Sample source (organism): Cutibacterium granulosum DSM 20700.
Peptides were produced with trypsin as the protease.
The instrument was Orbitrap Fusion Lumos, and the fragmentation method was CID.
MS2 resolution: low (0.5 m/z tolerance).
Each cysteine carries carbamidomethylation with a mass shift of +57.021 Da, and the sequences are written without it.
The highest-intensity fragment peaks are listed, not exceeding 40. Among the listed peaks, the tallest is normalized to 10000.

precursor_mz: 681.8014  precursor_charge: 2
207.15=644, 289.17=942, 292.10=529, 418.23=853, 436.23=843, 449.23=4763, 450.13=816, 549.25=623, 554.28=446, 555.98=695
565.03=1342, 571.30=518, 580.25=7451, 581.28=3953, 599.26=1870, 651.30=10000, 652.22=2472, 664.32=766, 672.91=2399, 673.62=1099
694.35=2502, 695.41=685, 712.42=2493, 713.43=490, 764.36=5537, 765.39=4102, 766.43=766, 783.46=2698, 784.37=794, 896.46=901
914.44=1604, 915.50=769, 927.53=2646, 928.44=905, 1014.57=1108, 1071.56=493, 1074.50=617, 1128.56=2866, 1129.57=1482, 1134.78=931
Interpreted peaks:
- y2 +NR, 289.17
- y3 +C, 449.23
- y4 +M, 580.25
- y5 +A, 651.30
- y6 +L, 764.36
- y7 +Y, 927.53
- y8 +S, 1014.57
- y9 +G, 1071.56
- y10 +G, 1128.56
- y10 2+, 565.03
- b3 +AYG, 292.10
- b5 +GS, 436.23
- b6 +Y, 599.26
- b7 +L, 712.42
- b8 +A, 783.46
- b9 +M, 914.44
- b10 +C, 1074.50
- y10-H2O 2+, 555.98
- b5-H2O, 418.23
- b7-H2O, 694.35
- b9-H2O, 896.46
- a2, 207.15
- a6, 571.30
- precursor-H2O 2+, 672.91
- precursor-NH3 2+, 673.62
- y3 isotope, 450.13
- y5 isotope, 652.22
- b7-H2O isotope, 695.41
- b7 isotope, 713.43
- b8 isotope, 784.37
- b9 isotope, 915.50
- y7 isotope, 928.44
- y10 isotope, 1129.57
Suggested sequence: AYGGSYLAMCNR
Chance of being right: 99%
Competing matches: nothing close
Modified residues: only the fixed ones; Formula: C57H87N17O18S2; Calculated mass: 1361.5856 Da; Precursor mass error: +1.9 ppm; Share of listed intensity explained: 85%; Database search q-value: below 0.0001; Species: Cutibacterium granulosum